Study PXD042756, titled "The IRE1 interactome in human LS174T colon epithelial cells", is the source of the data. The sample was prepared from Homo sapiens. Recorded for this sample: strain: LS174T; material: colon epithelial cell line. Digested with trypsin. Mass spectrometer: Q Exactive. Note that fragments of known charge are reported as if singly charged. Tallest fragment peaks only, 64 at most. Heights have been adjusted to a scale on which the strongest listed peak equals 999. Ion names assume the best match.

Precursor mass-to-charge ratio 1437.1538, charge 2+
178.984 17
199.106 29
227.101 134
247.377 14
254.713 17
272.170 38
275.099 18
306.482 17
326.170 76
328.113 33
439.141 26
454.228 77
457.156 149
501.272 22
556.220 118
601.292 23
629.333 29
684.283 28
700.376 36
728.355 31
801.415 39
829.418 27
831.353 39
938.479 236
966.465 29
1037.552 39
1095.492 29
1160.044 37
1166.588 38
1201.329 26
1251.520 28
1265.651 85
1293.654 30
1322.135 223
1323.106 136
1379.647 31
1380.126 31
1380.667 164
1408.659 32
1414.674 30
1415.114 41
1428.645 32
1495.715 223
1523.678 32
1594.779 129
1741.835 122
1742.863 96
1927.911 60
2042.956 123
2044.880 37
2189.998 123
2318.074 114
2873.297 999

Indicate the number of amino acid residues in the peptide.
A total of 24 residues.

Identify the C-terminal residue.
Arginine (R).

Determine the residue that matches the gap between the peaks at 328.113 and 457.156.
A gap of 129.043 fits glutamate (E), residue mass 129.043.

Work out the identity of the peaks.
272.170 = y2, 501.272 = y4, 629.333 = y5, 700.376 = y6, 801.415 = y7, 938.479 = y8, 1037.552 = y9, 1166.588 = y10, 1265.651 = y11, 1380.667 = y12, 1495.715 = y13, 1594.779 = y14, 1741.835 = y15, 1927.911 = y16, 2042.956 = y17, 2189.998 = y18, 2318.074 = y19, 1322.135 = y22^2, 1379.647 = y23^2, 328.113 = b3, 457.156 = b4, 556.220 = b5, 684.283 = b6, 831.353 = b7, 439.141 = b4-18, 1428.645 = precursor-17^2, 2873.297 = precursor, 199.106 = internal-PE-28, 227.101 = internal-PE, 326.170 = internal-PEV, 454.228 = internal-PEVQ, 601.292 = internal-PEVQF

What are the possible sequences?
  DDPEVQFS[Formyl]WFVDDVEVHTAQTQPR (confidence 0.90)

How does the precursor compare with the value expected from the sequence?
Using the theoretical m/z of 1437.1543, one obtains an error of -0.3 ppm.

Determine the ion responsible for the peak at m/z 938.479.
m/z 938.479: y8, the last 8 residues (HTAQTQPR), charge 1+.